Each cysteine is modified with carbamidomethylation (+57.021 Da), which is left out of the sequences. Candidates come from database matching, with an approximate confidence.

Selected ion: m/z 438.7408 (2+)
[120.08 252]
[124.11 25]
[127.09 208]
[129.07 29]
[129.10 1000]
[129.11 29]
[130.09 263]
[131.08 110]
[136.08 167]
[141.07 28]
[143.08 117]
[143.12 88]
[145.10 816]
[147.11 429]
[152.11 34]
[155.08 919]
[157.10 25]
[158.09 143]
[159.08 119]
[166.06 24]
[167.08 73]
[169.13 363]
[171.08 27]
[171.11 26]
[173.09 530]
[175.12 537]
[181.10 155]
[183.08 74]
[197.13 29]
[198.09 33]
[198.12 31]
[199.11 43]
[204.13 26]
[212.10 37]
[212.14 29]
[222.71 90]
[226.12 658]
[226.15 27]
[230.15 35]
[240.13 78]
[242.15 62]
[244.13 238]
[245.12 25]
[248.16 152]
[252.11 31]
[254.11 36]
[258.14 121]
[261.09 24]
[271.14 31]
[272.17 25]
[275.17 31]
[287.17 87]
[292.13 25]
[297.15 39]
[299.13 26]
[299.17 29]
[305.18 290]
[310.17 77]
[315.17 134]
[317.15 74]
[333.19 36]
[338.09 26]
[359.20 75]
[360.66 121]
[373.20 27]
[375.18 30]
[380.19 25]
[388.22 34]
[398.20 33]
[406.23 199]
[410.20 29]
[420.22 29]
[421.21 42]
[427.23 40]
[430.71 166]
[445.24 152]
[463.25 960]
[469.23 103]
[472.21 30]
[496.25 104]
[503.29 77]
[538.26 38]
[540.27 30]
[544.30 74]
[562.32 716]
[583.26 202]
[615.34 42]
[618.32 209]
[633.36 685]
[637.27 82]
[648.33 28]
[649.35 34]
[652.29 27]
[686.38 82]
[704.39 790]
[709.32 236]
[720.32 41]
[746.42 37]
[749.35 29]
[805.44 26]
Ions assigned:
147.11,y1 +K
248.16,y2 +T
305.18,y3 +G
406.23,y4 +T
463.25,y5 +G
562.32,y6 +V
633.36,y7 +A
704.39,y8 +A
805.44,y9 +T
173.09,b2 +AT
244.13,b3 +A
315.17,b4 +A
129.10,y1-H2O
130.09,y1-NH3
230.15,y2-H2O
287.17,y3-H2O
388.22,y4-H2O
445.24,y5-H2O
544.30,y6-H2O
615.34,y7-H2O
686.38,y8-H2O
155.08,b2-H2O
226.12,b3-H2O
297.15,b4-H2O
145.10,a2
131.08,internal GT-CO
141.07,internal GT-H2O
143.08,internal AA
143.12,internal AV-CO
157.10,internal VG
159.08,internal GT
171.11,internal AV
240.13,internal VGT-H2O
242.15,internal AAV
258.14,internal VGT
299.17,internal AAVG
Putative peptide: ATAAVGTGTK
Assignment confidence: 0.99
Competing matches: nothing close
Mods: none
Molecular formula: C36H65N11O14
Theoretical neutral mass: 875.4712 Da
Precursor mass error: -4.8 ppm
Backbone bonds with an ion: 9 of 9
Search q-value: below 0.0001
Protein: RNA polymerase II-associated protein 3 (Rpap3, Q9D706)
Order taken from the database: none

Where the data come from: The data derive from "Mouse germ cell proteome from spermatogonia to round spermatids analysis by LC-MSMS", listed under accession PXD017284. In terms of species, the sample is from Mus musculus. Sample conditions: material: male germ cells; fraction: fraction 1. Cleaved with trypsin. Acquisition: HCD on Q Exactive HF.